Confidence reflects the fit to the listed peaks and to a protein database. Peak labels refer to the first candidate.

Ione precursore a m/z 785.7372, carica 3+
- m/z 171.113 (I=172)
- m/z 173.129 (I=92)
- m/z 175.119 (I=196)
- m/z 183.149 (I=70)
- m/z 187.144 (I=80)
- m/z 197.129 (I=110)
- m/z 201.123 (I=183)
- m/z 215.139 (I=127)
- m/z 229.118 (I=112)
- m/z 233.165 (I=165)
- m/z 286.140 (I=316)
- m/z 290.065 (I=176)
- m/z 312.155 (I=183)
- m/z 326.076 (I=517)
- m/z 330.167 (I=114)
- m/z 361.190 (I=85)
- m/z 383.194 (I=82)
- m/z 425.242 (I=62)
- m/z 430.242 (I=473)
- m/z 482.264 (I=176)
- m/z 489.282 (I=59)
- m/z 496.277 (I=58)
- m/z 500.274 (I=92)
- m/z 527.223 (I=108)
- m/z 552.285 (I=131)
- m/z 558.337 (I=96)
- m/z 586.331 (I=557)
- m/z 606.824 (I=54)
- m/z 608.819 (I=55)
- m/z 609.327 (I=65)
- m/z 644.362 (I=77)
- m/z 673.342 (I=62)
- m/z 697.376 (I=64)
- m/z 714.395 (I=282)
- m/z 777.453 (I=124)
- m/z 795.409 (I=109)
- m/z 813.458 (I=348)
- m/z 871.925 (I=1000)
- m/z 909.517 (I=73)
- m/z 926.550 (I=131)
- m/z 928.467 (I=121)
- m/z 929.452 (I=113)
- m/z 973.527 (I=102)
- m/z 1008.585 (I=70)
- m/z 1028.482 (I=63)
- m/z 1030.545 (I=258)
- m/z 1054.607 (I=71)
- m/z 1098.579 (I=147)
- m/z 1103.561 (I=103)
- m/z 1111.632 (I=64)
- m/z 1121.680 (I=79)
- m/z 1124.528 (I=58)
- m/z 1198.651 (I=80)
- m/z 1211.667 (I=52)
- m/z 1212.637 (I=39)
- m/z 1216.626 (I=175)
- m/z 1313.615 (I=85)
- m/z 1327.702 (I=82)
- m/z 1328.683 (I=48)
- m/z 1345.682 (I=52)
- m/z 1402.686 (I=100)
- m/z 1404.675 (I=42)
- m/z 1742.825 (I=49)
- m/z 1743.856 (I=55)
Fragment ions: 171.113 b2; 175.119 y1; 286.140 b3; 312.155 int. DLT-H2O; 330.167 int. DLT; 430.242 y4; 482.264 b5-H2O; 500.274 b5; 527.223 int. PGWGE; 558.337 y5; 608.819 y11^2; 673.342 y12^2; 871.925 y16^2; 928.467 y17^2; 973.527 y9; 1030.545 y10; 1216.626 y11; 1345.682 y12; 1402.686 y13
ID: AVDLTLPGWGEWGGMNLKPSAR
Assignment confidence: 0.99
Monoisotopic mass: 2354.1841 Da
Share of listed intensity explained: 42%
Bond coverage: 12 of 21
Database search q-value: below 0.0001
Species: Mus musculus
Measured neutral mass: 2354.190 Da
Residues the ladder does not order: A1-V2, L4-T5, P7-W9, G14-L17, P19-A21

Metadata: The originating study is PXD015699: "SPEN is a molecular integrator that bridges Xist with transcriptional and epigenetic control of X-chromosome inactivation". Species sampled: Mus musculus. Sample details: material: nuclear extract; extract: GFP-trap immunoprecipitate. Peptides were produced with trypsin as the protease. Peptides were fragmented with HCD and the spectra were recorded on Q Exactive HF-X.